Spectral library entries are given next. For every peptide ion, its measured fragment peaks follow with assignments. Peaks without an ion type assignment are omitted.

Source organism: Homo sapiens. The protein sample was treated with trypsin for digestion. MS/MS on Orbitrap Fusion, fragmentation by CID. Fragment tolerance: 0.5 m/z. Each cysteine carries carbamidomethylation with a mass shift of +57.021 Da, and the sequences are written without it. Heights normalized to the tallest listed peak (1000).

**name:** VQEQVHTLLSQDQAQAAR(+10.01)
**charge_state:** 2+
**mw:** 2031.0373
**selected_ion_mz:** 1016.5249
质荷比, 相对强度, 归属
1705.69, 100, b15
1547.73, 166, y14
1449.60, 375, y13 13C
1448.64, 982, y13
1430.63, 107, y13-18
1379.57, 116, b12 13C
1378.58, 478, b12
1312.55, 251, y12 13C
1311.60, 497, y12
1293.56, 120, y12-18
1211.44, 116, y11 13C
1210.49, 464, y11
1135.54, 110, b10
1098.43, 163, y10 13C
1097.45, 783, y10
1049.49, 157, b9 13C
1048.44, 519, b9
1007.50, 847, p-18^2
985.44, 200, y9 13C
984.35, 1000, y9
967.37, 125, y9-17 or y17^2
936.49, 99, b8 13C
935.39, 449, b8
917.40, 262, b8-18
902.88, 240, y16^2
897.44, 208, y8
894.04, 156, y16-18^2
829.51, 131, y15-18^2
822.17, 221, b7
769.27, 210, y7
724.95, 104, y13^2
721.35, 248, b6
693.29, 130, a6
654.27, 535, y6
Assignment confidence: 0.99

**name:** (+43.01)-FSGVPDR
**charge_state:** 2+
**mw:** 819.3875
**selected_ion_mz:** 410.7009
质荷比, 相对强度, 归属
631.22, 19, y6 13C
630.31, 105, y6
543.28, 51, y5
486.25, 25, y4
435.15, 28, b4 13C
434.16, 258, b4
401.79, 1000, p-18^2
388.13, 24, y3 13C
387.17, 221, y3
335.11, 28, b3
278.09, 27, b2
191.07, 28, b1
163.06, 22, a1
Assignment confidence: 0.90